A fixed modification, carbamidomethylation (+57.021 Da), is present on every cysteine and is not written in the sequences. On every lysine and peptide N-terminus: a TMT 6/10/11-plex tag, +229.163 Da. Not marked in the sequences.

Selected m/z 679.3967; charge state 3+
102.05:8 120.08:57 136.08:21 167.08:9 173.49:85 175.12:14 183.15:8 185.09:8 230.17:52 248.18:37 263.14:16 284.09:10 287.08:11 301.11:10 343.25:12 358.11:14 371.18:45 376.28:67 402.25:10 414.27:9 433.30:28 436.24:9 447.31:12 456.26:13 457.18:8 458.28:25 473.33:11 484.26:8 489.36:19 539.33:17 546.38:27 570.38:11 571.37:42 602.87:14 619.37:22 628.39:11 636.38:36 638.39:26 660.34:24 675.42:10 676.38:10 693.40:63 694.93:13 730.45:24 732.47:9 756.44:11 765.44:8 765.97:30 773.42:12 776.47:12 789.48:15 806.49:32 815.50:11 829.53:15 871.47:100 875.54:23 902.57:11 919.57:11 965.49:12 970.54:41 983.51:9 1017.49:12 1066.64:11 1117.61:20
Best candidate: DLLGQDVFLIGPPGPLR (firm)
PTMs: only the fixed ones
Precursor mass error: +0.7 ppm
Intensity explained: 40%
Bonds covered: 12 of 16
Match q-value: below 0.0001
Identified fragments: 120.08 immonium F; 175.12 y_1; 230.17 intact tag; 301.11 int GQD; 458.28 b_2; 539.33 y_5; 571.37 b_3; 628.39 b_4; 636.38 y_6; 676.38 y_7-NH3; 693.40 y_7; 756.44 b_5; 806.49 y_8; 871.47 b_6; 919.57 y_9; 970.54 b_7; 1066.64 y_10; 1117.61 b_8

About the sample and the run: This one is from Sus scrofa domesticus. The study asks how low cumulative doses of doxorubicin affect the myocardium of pigs with pre-existing left ventricular pressure overload from aortic banding. Sixteen pigs were split into control, doxorubicin, banding and banding plus doxorubicin groups, and the heart tissue was analysed by TMT10plex quantitative proteomics, with groups mixed within each multiplex run. Conditions of this sample: strain: Large White; material: myocardial tissue. Cleaved with trypsin. Fragmentation by HCD; spectra measured on Orbitrap Fusion.